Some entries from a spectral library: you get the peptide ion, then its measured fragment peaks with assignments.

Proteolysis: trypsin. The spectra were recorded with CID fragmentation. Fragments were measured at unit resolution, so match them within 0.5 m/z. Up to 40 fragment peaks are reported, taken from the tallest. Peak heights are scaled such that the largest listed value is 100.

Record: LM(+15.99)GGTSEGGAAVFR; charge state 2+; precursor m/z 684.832
```text
260.97: 13 = b2+
303.07: 11
310.09: 38
322.16: 28 = y2+
331.07: 25
332.14: 12
371.08: 19
376.06: 47
404.18: 12
430.00: 13
457.20: 55
458.06: 19
492.18: 13 = y4+
564.18: 26
569.90: 49
571.14: 14
592.79: 11
628.29: 26 = y13++
635.82: 15
652.81: 83
655.59: 11
663.19: 33
666.72: 100
667.89: 53
669.03: 11
673.89: 10 = b7-H2O+
674.89: 17
675.85: 92 = precursor-H2O++
677.06: 46
678.23: 15
727.28: 12
806.11: 16 = b9+ or y8+
870.19: 43
871.24: 11
893.15: 16 = y9+
894.06: 20
1025.15: 21
1108.26: 47 = y12+
1109.20: 41 = y12+ isotope
1110.11: 17
```
Probability: 99%

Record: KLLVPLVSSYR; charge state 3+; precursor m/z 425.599
```text
256.69: 24 = y4++
276.12: 9 = b5++
281.08: 18
288.20: 6
306.09: 20 = y5++
306.76: 12
318.75: 6
332.83: 19 = b6++
338.08: 7
360.50: 10
368.24: 11
374.74: 20
376.24: 8
382.28: 100 = b7++
383.49: 56
390.18: 11
401.09: 9
408.01: 7 = y3-NH3+
409.19: 16
411.41: 15 = y7++
413.68: 48
414.77: 8
416.97: 9
418.10: 23
419.55: 45 = precursor-H2O+++
420.31: 8
454.14: 8 = b4+
460.27: 8 = b9-H2O++
500.14: 11
512.07: 73 = y4+
513.10: 22 = y4+ isotope
514.10: 6
526.75: 7
551.20: 8 = b5+
611.08: 16 = y5+
612.10: 9
664.25: 31 = b6+
665.20: 15 = b6+ isotope
666.19: 9
763.33: 10 = b7+
```
Probability: 99%

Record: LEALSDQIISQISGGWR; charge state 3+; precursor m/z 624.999
```text
418.05: 9 = y3+
445.43: 14 = y8++
446.05: 13
475.07: 49 = y4+
476.08: 16 = y4+ isotope
492.25: 29 = b9++
502.17: 13 = y9++
562.03: 82 = y5+
562.98: 32 = y5+ isotope
563.94: 12
590.61: 18 = b11-H2O++
599.42: 11
600.09: 12 = b11++
604.15: 9
606.95: 9
607.95: 14
612.63: 14
613.68: 14
642.34: 28
656.40: 100 = b12++
657.44: 17
675.07: 17 = y6+
676.12: 10
690.78: 10 = b13-H2O++
699.66: 46 = b13++
700.29: 41
701.12: 10
719.25: 15 = b14-H2O++
756.78: 11 = b15++
803.07: 10 = y7+
815.76: 19 = y15++
849.78: 30 = b16++
850.78: 10
870.08: 19 = b8+
871.27: 12 = b8+ isotope
890.08: 9 = y8+
983.19: 17 = b9+
984.22: 10 = b9+ isotope
1198.17: 9
1199.27: 9
```
Probability: 99%

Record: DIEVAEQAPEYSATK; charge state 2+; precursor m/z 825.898
```text
357.93: 10 = b3+
406.08: 16 = y4+
457.07: 17 = b4+
528.10: 19 = b5+
657.08: 21 = b6+
658.10: 12 = b6+ isotope
686.33: 35
711.86: 16 = y13++
742.75: 10
759.47: 14
776.66: 11
778.28: 17
785.12: 31 = b7+
786.12: 9 = b7+ isotope
795.14: 100 = y7+
796.07: 60 = y7+ isotope
797.08: 12
808.00: 12
808.69: 10
813.92: 11
814.53: 19
817.06: 12
856.15: 71 = b8+
857.12: 42 = b8+ isotope
858.12: 9
866.13: 54 = y8+
867.10: 37 = y8+ isotope
868.13: 10
920.33: 9
977.95: 23
994.24: 17 = y9+
995.21: 13 = y9+ isotope
1059.41: 19
1087.92: 28
1088.71: 14
1123.18: 17 = y10+
1124.12: 16
1194.26: 21 = y11+
1195.19: 13 = y11+ isotope
1245.21: 14 = b11+
```
Probability: 99%

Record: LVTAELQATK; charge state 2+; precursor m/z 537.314
```text
185.12: 17 = a2+
213.10: 21 = b2+
272.10: 7
280.97: 6
281.91: 5
284.07: 6
314.09: 6 = b3+
319.11: 9 = y3+
431.06: 14 = y8++
431.67: 7
447.11: 8 = y4+
451.76: 33
452.71: 9
503.97: 9
504.95: 15
514.14: 8 = b5+
515.19: 6
518.94: 8
519.84: 25
520.89: 10
525.11: 8
527.37: 4
528.36: 100 = precursor-H2O++
529.28: 25
530.62: 9
548.01: 4
560.20: 7 = y5+
615.17: 5
627.16: 6 = b6+
676.04: 9
689.16: 8 = y6+
690.14: 5
755.13: 5 = b7+
760.18: 10 = y7+
761.15: 5 = y7+ isotope
789.10: 5
861.23: 68 = y8+
862.17: 35 = y8+ isotope
863.23: 11
927.20: 5 = b9+
```
Probability: 99%